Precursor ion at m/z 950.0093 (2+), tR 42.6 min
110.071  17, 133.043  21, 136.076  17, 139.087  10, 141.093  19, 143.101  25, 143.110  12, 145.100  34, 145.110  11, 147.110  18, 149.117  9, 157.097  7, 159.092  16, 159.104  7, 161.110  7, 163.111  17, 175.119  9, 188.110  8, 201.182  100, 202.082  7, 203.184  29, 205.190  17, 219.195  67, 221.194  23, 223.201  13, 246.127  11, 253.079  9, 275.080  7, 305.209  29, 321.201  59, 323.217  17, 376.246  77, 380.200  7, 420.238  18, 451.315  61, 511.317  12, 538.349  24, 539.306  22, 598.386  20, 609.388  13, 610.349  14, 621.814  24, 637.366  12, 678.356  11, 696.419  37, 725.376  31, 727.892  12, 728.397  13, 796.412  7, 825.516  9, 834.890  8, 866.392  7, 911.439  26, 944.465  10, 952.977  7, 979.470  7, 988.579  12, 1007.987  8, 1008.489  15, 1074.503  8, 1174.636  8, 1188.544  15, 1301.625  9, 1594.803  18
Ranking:
1. [iTRAQ8plex]-AYAN[Deamidated]ADYGGIFK[iTRAQ8plex], confident
Modified residues: an iTRAQ 8-plex tag on the N-terminus, deamidation on N4 and an iTRAQ 8-plex tag on K12 | Elemental formula: C74[13C]14H131N19[15N]2O25 | Theoretical neutral mass: 1898.0035 Da | Error: +0.3 ppm | Matched intensity: 28% | Bond coverage: 10 of 11 | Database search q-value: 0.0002 | Observed mass: 1898.004 Da | Residues the ladder does not order: none
Assignments:
110.071  17 <unassigned>, 133.043  21 <unassigned>, 136.076  17 <imm(Y)>, 139.087  10 <unassigned>, 141.093  19 <unassigned>, 143.101  25 <unassigned>, 143.110  12 <unassigned>, 145.100  34 <unassigned>, 145.110  11 <unassigned>, 147.110  18 <unassigned>, 149.117  9 <unassigned>, 157.097  7 <unassigned>, 159.092  16 <unassigned>, 159.104  7 <unassigned>, 161.110  7 <unassigned>, 163.111  17 <unassigned>, 175.119  9 <unassigned>, 188.110  8 <unassigned>, 201.182  100 <unassigned>, 202.082  7 <unassigned>, 203.184  29 <unassigned>, 205.190  17 <unassigned>, 219.195  67 <unassigned>, 221.194  23 <unassigned>, 223.201  13 <unassigned>, 246.127  11 <unassigned>, 253.079  9 <unassigned>, 275.080  7 <unassigned>, 305.209  29 <unassigned>, 321.201  59 <unassigned>, 323.217  17 <unassigned>, 376.246  77 <b1>, 380.200  7 <unassigned>, 420.238  18 <unassigned>, 451.315  61 <y1>, 511.317  12 <a2>, 538.349  24 <unassigned>, 539.306  22 <b2>, 598.386  20 <y2>, 609.388  13 <unassigned>, 610.349  14 <b3>, 621.814  24 <unassigned>, 637.366  12 <unassigned>, 678.356  11 <unassigned>, 696.419  37 <unassigned>, 725.376  31 <b4>, 727.892  12 <unassigned>, 728.397  13 <unassigned>, 796.412  7 <b5>, 825.516  9 <y5>, 834.890  8 <unassigned>, 866.392  7 <unassigned>, 911.439  26 <b6>, 944.465  10 <unassigned>, 952.977  7 <unassigned>, 979.470  7 <unassigned>, 988.579  12 <y6>, 1007.987  8 <unassigned>, 1008.489  15 <unassigned>, 1074.503  8 <b7>, 1174.636  8 <y8>, 1188.544  15 <b9>, 1301.625  9 <b10>, 1594.803  18 <unassigned>

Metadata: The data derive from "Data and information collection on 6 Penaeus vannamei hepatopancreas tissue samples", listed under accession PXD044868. Organism of origin: Penaeus vannamei. Sample conditions: material: hepatopancreas; treatment: white spot syndrome virus infection; time: 12 h post infection. Protease for the digest: trypsin. The peptides were measured on Q Exactive HF.